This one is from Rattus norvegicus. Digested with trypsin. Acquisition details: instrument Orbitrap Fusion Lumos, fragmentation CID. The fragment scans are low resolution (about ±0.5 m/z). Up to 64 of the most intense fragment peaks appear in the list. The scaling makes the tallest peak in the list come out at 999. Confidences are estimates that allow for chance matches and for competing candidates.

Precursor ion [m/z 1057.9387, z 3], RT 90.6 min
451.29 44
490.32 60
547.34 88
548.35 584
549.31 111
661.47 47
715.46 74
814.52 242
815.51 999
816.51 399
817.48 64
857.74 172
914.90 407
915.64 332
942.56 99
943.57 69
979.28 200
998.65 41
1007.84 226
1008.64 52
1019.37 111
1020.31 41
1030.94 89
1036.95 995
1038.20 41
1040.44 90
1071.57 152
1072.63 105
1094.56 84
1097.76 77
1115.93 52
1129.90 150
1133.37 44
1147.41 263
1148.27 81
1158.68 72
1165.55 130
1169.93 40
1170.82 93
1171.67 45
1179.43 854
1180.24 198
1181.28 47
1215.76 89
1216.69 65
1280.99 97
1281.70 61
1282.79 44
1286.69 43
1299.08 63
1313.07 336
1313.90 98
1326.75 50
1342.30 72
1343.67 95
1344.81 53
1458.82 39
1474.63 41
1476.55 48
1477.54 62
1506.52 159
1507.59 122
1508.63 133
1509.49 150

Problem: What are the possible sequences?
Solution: [+304.2071]-GQGPAVQEPLK[+304.2071]DQGPM[+15.9949]VPGLPK[+304.2071], very high

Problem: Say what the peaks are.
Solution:
y1 451.29
y2 548.35
y3 661.47
y5 815.51
y8 1158.68
y9 1215.76
y10 1343.67
y11 1458.82
y15 2+ 1115.93
b2 490.32
b3 547.34
b5 715.46
b6 814.52
b7 942.56
b8 1071.57
b10 1281.70
b11 2+ 857.74
b12 2+ 914.90
b13 2+ 979.28
b14 2+ 1007.84
b16 2+ 1129.90
y10-NH3 1326.75
b14-H2O 2+ 998.65
y16-H2O 2+ or b17-NH3 2+ 1170.82
b17 2+ or y16 2+ 1179.43
b20 2+ or y19 2+ 1313.07
y2 iso1 549.31
y5 iso1 816.51
b7 iso1 943.57
b8 iso1 1072.63
y9 iso1 1216.69
b10 iso1 1282.79
y10 iso1 1344.81

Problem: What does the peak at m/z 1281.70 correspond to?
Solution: The peak at m/z 1281.70 belongs to b10, i.e. the first 10 residues (GQGPAVQEPL), charge 1+.